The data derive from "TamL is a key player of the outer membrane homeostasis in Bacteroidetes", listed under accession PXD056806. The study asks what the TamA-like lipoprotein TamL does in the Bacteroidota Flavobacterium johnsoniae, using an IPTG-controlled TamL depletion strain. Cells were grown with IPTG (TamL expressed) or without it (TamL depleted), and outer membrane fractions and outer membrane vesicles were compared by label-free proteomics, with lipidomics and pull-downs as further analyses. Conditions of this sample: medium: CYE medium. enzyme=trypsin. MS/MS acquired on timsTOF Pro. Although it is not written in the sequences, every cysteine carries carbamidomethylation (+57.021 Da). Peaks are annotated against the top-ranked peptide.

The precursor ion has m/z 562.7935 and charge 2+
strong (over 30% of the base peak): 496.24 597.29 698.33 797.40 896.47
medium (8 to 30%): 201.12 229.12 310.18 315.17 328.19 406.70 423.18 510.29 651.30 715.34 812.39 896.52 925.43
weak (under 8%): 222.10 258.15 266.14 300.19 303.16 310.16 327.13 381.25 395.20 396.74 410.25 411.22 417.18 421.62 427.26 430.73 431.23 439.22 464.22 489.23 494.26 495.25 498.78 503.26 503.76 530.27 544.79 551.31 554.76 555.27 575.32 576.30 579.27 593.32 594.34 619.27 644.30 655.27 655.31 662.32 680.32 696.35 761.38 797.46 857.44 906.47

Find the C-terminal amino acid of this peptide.
That is lysine (K).

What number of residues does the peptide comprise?
Peptide length = 10 residues.

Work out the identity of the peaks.
a2: 201.12
b2: 229.12
y2-H2O: 258.15
a3: 300.19
b3-H2O: 310.18
b3: 328.19
internal-TTGY: 423.18
b4: 427.26
y3: 439.22
y4: 496.24
b5-H2O: 510.29
y5-H2O: 579.27
y5: 597.29
y6-H2O: 680.32
y6: 698.33
y7: 797.40
y8: 896.47

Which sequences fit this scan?
* EVVVTTGYEK	high, 99%
Probable second peptide in the scan: TVNPANYGYK, charge 2, m/z 563.78; its peaks: b3 315.17, y5 644.30, y6 715.34, y7 812.39